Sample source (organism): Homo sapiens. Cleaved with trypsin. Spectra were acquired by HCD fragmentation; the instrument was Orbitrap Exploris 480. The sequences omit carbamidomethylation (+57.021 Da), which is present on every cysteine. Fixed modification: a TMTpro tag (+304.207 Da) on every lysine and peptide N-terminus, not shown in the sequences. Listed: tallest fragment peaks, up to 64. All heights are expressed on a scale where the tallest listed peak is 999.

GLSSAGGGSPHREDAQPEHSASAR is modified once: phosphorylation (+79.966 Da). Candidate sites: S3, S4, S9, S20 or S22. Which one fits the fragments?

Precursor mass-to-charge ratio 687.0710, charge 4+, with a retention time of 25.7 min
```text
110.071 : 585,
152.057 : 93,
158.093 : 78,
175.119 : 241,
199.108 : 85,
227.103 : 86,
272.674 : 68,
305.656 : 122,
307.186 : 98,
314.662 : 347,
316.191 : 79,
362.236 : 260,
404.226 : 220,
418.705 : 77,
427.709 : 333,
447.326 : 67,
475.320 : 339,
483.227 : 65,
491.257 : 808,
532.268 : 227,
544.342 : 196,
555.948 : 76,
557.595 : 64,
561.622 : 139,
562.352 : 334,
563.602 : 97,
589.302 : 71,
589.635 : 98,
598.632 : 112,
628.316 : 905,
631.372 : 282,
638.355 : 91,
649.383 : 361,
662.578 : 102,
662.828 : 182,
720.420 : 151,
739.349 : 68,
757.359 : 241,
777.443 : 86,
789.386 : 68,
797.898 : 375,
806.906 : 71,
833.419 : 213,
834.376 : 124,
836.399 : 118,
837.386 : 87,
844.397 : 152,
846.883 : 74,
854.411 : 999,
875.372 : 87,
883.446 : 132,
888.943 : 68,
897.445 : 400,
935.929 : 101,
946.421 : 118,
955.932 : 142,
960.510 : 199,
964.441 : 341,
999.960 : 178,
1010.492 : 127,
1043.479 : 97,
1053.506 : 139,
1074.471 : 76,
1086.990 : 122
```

The modified residue is S9: GLSSAGGGS(+79.97)PHREDAQPEHSASAR. What is seen for b4 at 649.383, b5 at 720.420 and b6 at 777.443 fits S9 and does not fit S4. The observation of b3 at 562.352, b4 at 649.383 and b5 at 720.420 is consistent with S9 and inconsistent with S3. The site that agrees with y5 at 491.257, y6 at 628.316 and y8 at 854.411 is S9 and not S20.

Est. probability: 0.99
Peak annotations: 110.071 imm H, 158.093 y1-NH3, 175.119 y1, 199.108 int. PE-CO, 227.103 int. PE, 305.656 y6-H2O++, 314.662 y6++, 362.236 b1, 404.226 y4, 418.705 y8-H2O++, 427.709 y8++, 447.326 a2, 475.320 b2, 483.227 y9-NH3++, 491.257 y5, 544.342 b3-H2O, 562.352 b3, 628.316 y6, 631.372 b4-H2O, 649.383 b4, 662.578 p-H3PO4++++, 662.828 p-H3PO4++++ isotope, 720.420 b5, 739.349 y7-H2O, 757.359 y7, 777.443 b6, 797.898 b14-H3PO4++, 833.419 b15-H3PO4++, 836.399 y8-H2O, 837.386 y8-NH3, 844.397 y15++, 846.883 b14++, 854.411 y8, 897.445 b16-H3PO4++, 935.929 y18-H3PO4++, 960.510 b9-H3PO4, 999.960 y20-H3PO4++, 1010.492 b18-H3PO4++, 1043.479 y21-H3PO4++, 1053.506 y10, 1086.990 y22-H3PO4++